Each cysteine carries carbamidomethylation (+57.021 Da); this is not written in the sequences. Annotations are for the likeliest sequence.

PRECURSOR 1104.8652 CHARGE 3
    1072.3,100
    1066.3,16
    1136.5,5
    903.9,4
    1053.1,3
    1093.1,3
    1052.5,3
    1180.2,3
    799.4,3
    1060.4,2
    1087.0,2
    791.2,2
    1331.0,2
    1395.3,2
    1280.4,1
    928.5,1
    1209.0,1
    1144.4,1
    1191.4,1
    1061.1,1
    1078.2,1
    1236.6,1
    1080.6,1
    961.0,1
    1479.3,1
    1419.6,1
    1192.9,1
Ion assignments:
* 799.4 = y7
* 1052.5 = y19^2+
* 1072.3 = p-98^3+
* 1180.2 = y22^2+
Candidate peptides:
1) RTVS[+79.9663]ETSLSPAPSLPEAAQRPEEPVPEAMR: 50%
2) RT[+79.9663]VSETSLSPAPSLPEAAQRPEEPVPEAMR: 15%
3) RTVSETS[+79.9663]LSPAPSLPEAAQRPEEPVPEAMR: 10%
4) RTVSET[+79.9663]SLSPAPSLPEAAQRPEEPVPEAMR: 5%
5) another sequence or form: 20%
Positional isomers that this scan does not fully resolve.
Source protein: Ras-associating and dilute domain-containing protein (Radil, Q69Z89)
Residues: 242-271
Protein's organism: Mus musculus
Observed mass: 3311.574 Da

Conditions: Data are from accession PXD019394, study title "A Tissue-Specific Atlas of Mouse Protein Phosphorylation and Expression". The sample under study is from Mus musculus. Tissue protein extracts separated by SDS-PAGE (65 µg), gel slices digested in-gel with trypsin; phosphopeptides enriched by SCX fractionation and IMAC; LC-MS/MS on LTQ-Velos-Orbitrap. Recorded for this sample: run type: fraction series; material: testis; extract: phosphopeptides, SCX-IMAC enrichment; fraction: 10. Digested with trypsin. Dissociation method: CID. Fragment m/z values are accurate only to about 0.5.